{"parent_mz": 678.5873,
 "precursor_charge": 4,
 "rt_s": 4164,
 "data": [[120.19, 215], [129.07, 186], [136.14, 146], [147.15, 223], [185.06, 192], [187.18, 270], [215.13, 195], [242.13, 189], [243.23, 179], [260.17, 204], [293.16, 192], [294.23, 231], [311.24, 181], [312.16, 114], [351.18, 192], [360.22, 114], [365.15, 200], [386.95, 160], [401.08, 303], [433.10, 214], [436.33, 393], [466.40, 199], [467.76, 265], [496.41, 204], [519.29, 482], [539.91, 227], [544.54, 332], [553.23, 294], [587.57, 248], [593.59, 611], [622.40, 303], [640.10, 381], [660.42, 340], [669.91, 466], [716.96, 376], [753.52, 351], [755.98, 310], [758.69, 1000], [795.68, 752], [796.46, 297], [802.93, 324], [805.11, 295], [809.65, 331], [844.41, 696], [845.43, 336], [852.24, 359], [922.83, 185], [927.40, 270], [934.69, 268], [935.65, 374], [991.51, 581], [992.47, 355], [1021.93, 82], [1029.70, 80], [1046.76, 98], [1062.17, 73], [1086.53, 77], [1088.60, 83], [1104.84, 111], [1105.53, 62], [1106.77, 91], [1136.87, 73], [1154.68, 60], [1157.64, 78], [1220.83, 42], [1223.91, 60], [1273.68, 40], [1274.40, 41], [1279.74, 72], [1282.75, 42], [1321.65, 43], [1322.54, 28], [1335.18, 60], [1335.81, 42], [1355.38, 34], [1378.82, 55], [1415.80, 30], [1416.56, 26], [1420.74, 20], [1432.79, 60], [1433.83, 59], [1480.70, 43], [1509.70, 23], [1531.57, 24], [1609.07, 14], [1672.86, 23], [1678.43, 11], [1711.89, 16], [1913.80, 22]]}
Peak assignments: y1 at 147.15; y4 at 436.33; y8 at 844.41; y9 at 991.51; y9^2 at 496.41; y13 at 1335.81; y14 at 1432.79; y14^2 at 716.96; b2 at 294.23; b4 at 519.29; b6^2 at 365.15; b7^2 at 401.08; b10 at 1105.53; b12 at 1279.74; b18^2 at 934.69; b20^2 at 1021.93; a1 or y1-H2O at 129.07; y2-H2O or b4^2 at 260.17; b10^2 or y10^2 at 553.23; y12^2 or b12^2 at 640.10; F immonium at 120.19; y8 M+1 at 845.43; y9 M+1 at 992.47
Proposed peptides:
1. RHPQPLAASFSSPGSSLFSSFSSAMK: confident, 99%
Modifications: none
Chemical formula: C120H183N33O37S
Monoisotopic mass: 2710.3173 Da
Precursor mass error: +1.0 ppm
Intensity explained: 35%
Source protein: Synapsin IIIa (Syn3, Q9QZA3)
Species: Mus musculus
Residues whose order the peaks leave open: R1-H2, P3-Q4, P5-L6, A8-F10, G14-L17, F21-S22, S23-M25

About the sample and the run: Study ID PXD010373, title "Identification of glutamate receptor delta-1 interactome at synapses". The sample under study is from Mus musculus. Protease: trypsin. Instrument: Orbitrap Fusion Lumos, HCD. Fragment tolerance: 0.5 m/z.